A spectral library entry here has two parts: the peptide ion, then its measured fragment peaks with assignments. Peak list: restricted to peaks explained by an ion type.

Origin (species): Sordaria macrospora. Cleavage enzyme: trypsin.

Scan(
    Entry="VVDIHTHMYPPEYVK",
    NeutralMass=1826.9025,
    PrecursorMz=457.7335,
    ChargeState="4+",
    mz=[732.392,136.076,635.340,802.421,933.463,171.149,390.165,1068.525,147.113,227.102,409.245,1096.516,129.102,774.422,586.283,130.086,246.181,784.405,199.144,487.217,520.275,324.154,538.288,895.452,665.368,366.176,714.383,293.113,314.170,199.108,195.113,239.113,564.310,647.350,357.694,265.119],
    intensity=[100,75,66,59,41,30,22,22,21,18,16,15,14,14,14,12,11,11,11,10,9,8,8,6,5,4,4,4,4,4,4,4,3,3,3,3],
    ann=["y(6)","imm(Y)","y(5)","b(7)","b(8)","a(2)","internal PEY","a(9)","y(1)","internal PE","y(3)","b(9)","y(1)-H2O","a(7)","internal PPEYV","y(1)-NH3","y(2)","b(7)-H2O","b(2)","internal YPPE","y(4)-H2O","internal PPE","y(4)","y(7)","b(6)","b(9)(3+)","y(6)-H2O","internal EY","b(3)","internal PE-CO","internal PP","internal HT","b(5)","b(6)-H2O","y(6)-H2O(2+)","internal EY-CO"]
)
Confidence in the match: very high, 99%

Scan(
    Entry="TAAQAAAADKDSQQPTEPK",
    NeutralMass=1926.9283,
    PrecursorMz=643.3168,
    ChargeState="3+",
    mz=[244.165,145.097,173.092,571.308,778.881,1414.677,1029.482,743.363,878.428,914.457,244.129,271.140,1272.614,672.327,1343.643,226.155,1157.574,226.119,682.344,833.893,372.188,214.117,342.177,147.113,355.198,636.802,310.140,425.213,199.107,443.224,328.151,579.294,553.299,355.159,1538.716,155.082,386.202,258.109,827.418,354.176,315.165,329.144,474.257,681.355,585.302,327.166,373.207,496.254,285.156,426.196,344.192],
    intensity=[100,96,94,86,72,62,56,52,43,29,26,26,21,19,19,18,18,14,12,12,11,10,9,9,9,9,8,8,7,7,7,6,6,6,6,5,4,4,3,3,3,3,3,3,3,3,2,2,2,2,2],
    ann=["y(2)","a(2)","b(2)","y(5)","y(15)(2+)","y(13)","y(9)","y(14)(2+)","y(17)(2+)","y(8)","b(3)","internal AAQ","y(11)","y(12)(2+)","y(12)","y(2)-H2O","y(10)","b(3)-H2O","y(6)-NH3","b(17)-H2O(2+)","b(4)","internal AAA","internal AAQA","y(1)","y(3)-H2O","y(11)(2+)","internal PTE-H2O","b(5)-H2O","internal PT","b(5)","internal PTE","y(10)(2+)","y(5)-H2O","b(4)-NH3","b(16)-NH3","b(2)-H2O","internal AADK","internal AAD","y(7)","b(4)-H2O","internal ADK","internal AAAD","y(4)","y(6)-H2O","b(7)","internal QPT","y(3)","b(6)-H2O","internal AAAA","b(5)-NH3","a(4)"]
)
Confidence in the match: very high, 99%

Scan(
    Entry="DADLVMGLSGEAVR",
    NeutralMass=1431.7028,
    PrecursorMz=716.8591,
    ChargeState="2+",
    mz=[919.466,788.426,302.098,1018.535,415.181,618.321,531.287,387.187,187.071,514.253,731.401,175.119,345.224,229.118,201.123,173.128,159.077,328.188,1131.607,486.254,185.165,213.161,300.156,901.446,702.311,399.224,284.088,496.239],
    intensity=[100,56,55,33,29,21,12,11,10,9,9,7,6,5,5,4,4,4,3,3,2,2,2,2,2,1,1,1],
    ann=["y(9)","y(8)","b(3)","y(10)","b(4)","y(6)","y(5)","a(4)","b(2)","b(5)","y(7)","y(1)","y(3)","internal DL","internal LS","internal LS-CO","a(2)","internal DLV","y(11)","a(5)","internal LV-CO","internal LV","internal ADL","y(9)-H2O","b(7)","internal ADLV","b(3)-H2O","b(5)-H2O"]
)
Confidence in the match: very high, 99%